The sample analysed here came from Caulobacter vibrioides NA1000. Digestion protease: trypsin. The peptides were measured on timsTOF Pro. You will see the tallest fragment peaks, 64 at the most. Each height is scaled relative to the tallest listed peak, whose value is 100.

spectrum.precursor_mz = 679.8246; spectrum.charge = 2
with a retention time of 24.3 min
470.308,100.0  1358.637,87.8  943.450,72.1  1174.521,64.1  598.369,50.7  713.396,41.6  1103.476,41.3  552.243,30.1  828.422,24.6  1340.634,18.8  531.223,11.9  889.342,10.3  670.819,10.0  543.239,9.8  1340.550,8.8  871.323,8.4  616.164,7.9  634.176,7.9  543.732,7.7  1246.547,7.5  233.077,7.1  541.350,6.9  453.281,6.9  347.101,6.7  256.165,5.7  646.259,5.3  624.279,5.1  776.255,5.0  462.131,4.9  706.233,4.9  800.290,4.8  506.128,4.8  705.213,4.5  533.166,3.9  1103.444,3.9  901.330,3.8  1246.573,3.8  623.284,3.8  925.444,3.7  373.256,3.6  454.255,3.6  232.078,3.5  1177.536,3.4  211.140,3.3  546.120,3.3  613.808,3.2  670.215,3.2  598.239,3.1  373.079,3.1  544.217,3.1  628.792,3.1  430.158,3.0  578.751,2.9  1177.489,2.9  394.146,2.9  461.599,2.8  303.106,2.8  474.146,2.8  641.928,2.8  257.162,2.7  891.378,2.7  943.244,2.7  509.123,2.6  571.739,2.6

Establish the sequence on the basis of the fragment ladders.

At charge 2+, a precursor m/z of 679.8246 gives a neutral mass of 1357.635 Da.

With water plus a proton (19.018) as the starting point, the y ladder from the C-terminus reads:
y 373.256: +354.238 = a stretch of undetermined residues
y 470.308: +97.052 = P
y 541.350: +71.042 = A
y 598.369: +57.019 = G
y 713.396: +115.027 = D
y 828.422: +115.026 = D
y 943.450: +115.028 = D
y 1103.476: +160.026 = C(+57.02)
y 1174.521: +71.045 = A
Going from the last y ion to the whole peptide (MH+): 184.12 = possibly A + L/I

Beginning at a proton (1.007), read the b ions from the N-terminus:
b 256.165: +255.158 = possibly R + V
b 531.223: +275.058 = possibly C(+57.02) + D
b 646.259: +115.036 = D
b 889.342: +243.083 = possibly D + Q, or E + N, or G + W

These singly charged ions give only part of the sequence: [184.12]AC(+57.02)DDDGAP[354.238].

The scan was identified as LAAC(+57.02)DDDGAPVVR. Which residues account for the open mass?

184.12 Da is LA, whose residues add up to 184.121.
354.238 Da is VVR, whose residues add up to 354.238.
The peptide's calculated mass is 1357.630 Da.

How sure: 0.99
Annotation:
m/z 232.08: int. AC(+57.02)
m/z 256.17: b3
m/z 257.16: y2-17
m/z 347.10: int. AC(+57.02)D
m/z 373.26: y3
m/z 453.28: y4-17
m/z 462.13: int. AC(+57.02)DD
m/z 470.31: y4
m/z 531.22: b5
m/z 541.35: y5
m/z 543.24: y10-18^2
m/z 543.73: y10-17^2
m/z 552.24: y10^2
m/z 578.75: y11-18^2
m/z 598.37: y6
m/z 623.28: y12^2
m/z 646.26: b6
m/z 670.82: prec-18^2
m/z 713.40: y7
m/z 800.29: b8-18
m/z 828.42: y8
m/z 871.32: b9-18
m/z 889.34: b9
m/z 925.44: y9-18
m/z 943.45: y9
m/z 1103.48: y10
m/z 1174.52: y11
m/z 1358.64: prec